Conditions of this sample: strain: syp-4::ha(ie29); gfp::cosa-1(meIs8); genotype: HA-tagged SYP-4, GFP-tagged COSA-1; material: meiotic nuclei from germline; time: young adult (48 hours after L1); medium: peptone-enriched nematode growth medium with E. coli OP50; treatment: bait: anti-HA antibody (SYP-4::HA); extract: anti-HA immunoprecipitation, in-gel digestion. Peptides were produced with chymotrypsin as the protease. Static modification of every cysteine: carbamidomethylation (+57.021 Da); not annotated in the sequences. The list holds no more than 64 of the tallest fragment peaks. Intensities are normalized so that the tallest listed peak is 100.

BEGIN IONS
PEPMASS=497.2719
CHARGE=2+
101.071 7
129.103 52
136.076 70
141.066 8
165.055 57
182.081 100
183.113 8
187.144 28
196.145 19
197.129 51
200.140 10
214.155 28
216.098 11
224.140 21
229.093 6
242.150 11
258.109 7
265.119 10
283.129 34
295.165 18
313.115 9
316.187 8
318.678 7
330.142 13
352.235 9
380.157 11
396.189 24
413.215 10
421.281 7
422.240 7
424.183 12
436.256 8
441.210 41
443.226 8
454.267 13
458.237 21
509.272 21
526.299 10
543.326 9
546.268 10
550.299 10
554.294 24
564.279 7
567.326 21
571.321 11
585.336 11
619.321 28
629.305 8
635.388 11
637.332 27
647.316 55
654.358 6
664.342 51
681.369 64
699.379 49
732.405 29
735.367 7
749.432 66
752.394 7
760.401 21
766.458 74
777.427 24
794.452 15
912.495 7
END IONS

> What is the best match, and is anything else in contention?
QLKTNNLY
Match confidence: 99%

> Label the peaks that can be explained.
* 182.081 = y1
* 295.165 = y2
* 752.394 = y6
* 242.150 = b2
* 585.336 = b5
* 699.379 = b6
* 735.367 = y6-NH3
* 224.140 = b2-H2O
* 352.235 = b3-H2O
* 454.267 = b4-NH3
* 567.326 = b5-H2O
* 681.369 = b6-H2O
* 794.452 = b7-H2O
* 101.071 = a1
* 214.155 = a2
* 330.142 = int. TNN
* 443.226 = int. TNNL
* 458.237 = int. KTNN
* 136.076 = Y immonium

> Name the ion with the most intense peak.
The peak at m/z 182.081 is y1: the last residue (Y), charge 1+.

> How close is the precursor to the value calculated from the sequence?
Taking 497.2718 as the calculated m/z, the error equals +0.2 ppm.